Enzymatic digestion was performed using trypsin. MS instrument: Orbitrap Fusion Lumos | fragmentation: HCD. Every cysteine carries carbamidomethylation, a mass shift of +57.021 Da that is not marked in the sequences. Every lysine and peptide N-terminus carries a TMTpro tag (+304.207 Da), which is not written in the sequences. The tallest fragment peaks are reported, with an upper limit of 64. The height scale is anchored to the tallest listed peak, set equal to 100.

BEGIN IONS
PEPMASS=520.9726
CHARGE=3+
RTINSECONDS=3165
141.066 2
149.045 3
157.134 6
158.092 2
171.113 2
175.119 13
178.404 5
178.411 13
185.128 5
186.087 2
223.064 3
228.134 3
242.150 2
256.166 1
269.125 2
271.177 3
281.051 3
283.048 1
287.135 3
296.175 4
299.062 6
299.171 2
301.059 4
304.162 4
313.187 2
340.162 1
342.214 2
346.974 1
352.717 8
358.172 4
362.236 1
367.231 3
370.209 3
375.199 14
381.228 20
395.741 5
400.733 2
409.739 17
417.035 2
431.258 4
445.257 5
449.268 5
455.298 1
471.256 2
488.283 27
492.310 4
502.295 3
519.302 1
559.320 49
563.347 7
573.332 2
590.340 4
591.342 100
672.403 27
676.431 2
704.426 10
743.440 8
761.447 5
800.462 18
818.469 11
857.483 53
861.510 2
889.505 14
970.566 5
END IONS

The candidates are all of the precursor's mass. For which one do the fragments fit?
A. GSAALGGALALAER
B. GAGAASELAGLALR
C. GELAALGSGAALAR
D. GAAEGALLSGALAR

Chosen: A (GSAALGGALALAER). b and y ions with a match: 18 for A, 2 for B, 2 for C and 2 for D.

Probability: 99%
Fragment annotation:
y1+ 175.119
y2+ 304.162
y3+ 375.199
y4+ 488.283
y5+ 559.320
y6+ 672.403
y7+ 743.440
y8+ 800.462
y8++ 400.733
y9+ 857.483
y10+ 970.566
b1+ 362.236
b2+ 449.268
b4+ 591.342
b5+ 704.426
b6+ 761.447
b7+ 818.469
b8+ 889.505
y1-NH3+ 158.092
y2-NH3+ 287.135
y3-NH3+ 358.172
y4-NH3+ 471.256
b2-H2O+ 431.258
b3-H2O+ 502.295
b4-H2O+ 573.332
a3+ 492.310
a4+ 563.347
a5+ 676.431
a8+ 861.510
int AL-CO 157.134
int LG 171.113
int AL 185.128
int GGA 186.087
int LGG 228.134
int ALG 242.150
int AAL 256.166
int ALGG 299.171
int AALG 313.187